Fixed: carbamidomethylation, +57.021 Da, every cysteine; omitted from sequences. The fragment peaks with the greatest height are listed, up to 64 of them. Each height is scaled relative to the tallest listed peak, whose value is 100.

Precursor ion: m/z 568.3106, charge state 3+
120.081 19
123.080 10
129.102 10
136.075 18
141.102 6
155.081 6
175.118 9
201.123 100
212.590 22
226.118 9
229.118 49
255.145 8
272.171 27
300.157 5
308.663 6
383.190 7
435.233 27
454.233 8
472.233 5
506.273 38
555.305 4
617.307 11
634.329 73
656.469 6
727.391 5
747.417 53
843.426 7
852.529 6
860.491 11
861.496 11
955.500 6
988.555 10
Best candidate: DLATALEQLLQAYPR via the M+1 peak
Match probability: 0.90
Monoisotopic mass: 1700.9097 Da | Source protein: BH3-interacting domain death agonist (BID, P55957) | Residues: 126-140 | Precursor neutral mass: 1701.910 Da (M+1 peak)
Ions assigned:
136.08,imm. Y
175.12,y1
201.12,a2
229.12,b2
255.15,y2-NH3
272.17,y2
300.16,b3
383.19,b4-H2O
435.23,y3
454.23,b5-H2O
472.23,b5
506.27,y4
617.31,y5-NH3
634.33,y5
747.42,y6
860.49,y7
861.50,y7 isotope
955.50,b9
988.56,y8

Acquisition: Species of origin: Homo sapiens. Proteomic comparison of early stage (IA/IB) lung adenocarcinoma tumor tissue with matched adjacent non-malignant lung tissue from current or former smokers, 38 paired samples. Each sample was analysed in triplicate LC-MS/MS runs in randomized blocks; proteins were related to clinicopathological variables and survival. Recorded for this sample: material: lung tissue; clinical group: lung adenocarcinoma tumor; method: nanoLC-MS/MS, Q Exactive Plus, data-dependent, label-free. Proteins were subjected to digestion with trypsin. Which fragmentation method? HCD.